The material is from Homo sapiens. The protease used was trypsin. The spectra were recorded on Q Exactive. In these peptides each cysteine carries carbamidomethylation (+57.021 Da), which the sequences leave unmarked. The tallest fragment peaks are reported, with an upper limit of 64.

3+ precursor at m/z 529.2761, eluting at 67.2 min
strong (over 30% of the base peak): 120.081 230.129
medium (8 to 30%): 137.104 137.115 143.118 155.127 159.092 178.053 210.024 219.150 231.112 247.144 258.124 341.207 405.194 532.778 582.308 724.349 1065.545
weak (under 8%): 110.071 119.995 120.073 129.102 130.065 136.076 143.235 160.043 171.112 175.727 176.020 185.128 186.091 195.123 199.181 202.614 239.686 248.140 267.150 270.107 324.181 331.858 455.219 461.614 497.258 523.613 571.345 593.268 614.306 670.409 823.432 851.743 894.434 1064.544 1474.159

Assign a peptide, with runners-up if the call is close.
QFFVAVER[+10.0083]EEWK[+8.0142], high, 99%

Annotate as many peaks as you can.
120.081,immonium F
137.115,y1-H2O
143.118,int. VA-CO
155.127,y1
159.092,immonium W
171.112,int. VA
219.150,int. FV-CO
247.144,int. FV
248.140,a2
258.124,b2-H2O
324.181,y2-NH3
341.207,y2
405.194,b3-H2O
497.258,y7^2+
532.778,y8^2+
582.308,y9^2+
614.306,b10-H2O^2+
894.434,y6
1064.544,y8

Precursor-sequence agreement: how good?
Calculated m/z: 529.2758; error: +0.6 ppm.

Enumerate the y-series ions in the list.
y1, y2, y6, y7, y8 and y9.